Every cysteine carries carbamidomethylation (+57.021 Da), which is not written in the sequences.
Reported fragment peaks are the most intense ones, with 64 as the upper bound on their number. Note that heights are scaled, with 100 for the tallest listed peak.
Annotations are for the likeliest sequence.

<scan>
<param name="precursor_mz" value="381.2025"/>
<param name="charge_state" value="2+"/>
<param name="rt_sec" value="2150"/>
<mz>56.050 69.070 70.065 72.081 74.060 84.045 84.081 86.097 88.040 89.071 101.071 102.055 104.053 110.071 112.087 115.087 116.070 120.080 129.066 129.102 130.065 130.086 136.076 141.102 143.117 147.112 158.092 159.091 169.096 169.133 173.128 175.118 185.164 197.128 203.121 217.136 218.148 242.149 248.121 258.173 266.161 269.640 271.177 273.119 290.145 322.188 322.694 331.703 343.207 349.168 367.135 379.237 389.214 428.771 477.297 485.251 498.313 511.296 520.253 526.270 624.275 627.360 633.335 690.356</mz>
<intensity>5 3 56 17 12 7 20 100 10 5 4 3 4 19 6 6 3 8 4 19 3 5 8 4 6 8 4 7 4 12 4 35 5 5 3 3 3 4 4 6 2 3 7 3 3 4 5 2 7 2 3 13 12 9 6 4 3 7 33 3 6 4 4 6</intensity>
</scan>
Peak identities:
175.12 y1+
290.15 y2+
389.21 y3+
520.25 y4+
633.34 y5+
690.36 y6+
129.07 b2+
242.15 b3+
158.09 y1-NH3+
273.12 y2-NH3+
101.07 a2+
72.08 imm V
86.10 imm L/I
88.04 imm D
104.05 imm M
112.09 imm R-NH3
Match: AGIMVDR (confidence 0.99)
PTMs: none
Elemental formula: C31H56N10O10S
Precursor mass error: +0.4 ppm
Intensity explained: 42%
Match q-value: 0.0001
Taxon: Mytilus edulis
Neutral mass: 760.390 Da

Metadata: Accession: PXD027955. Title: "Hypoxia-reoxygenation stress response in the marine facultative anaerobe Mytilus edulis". The sample under study is from Mytilus edulis. Experimental condition: material: digestive gland mitochondria; extract: phosphoprotein enrichment; treatment: normoxic control. The sample was digested using trypsin. MS used: Q Exactive.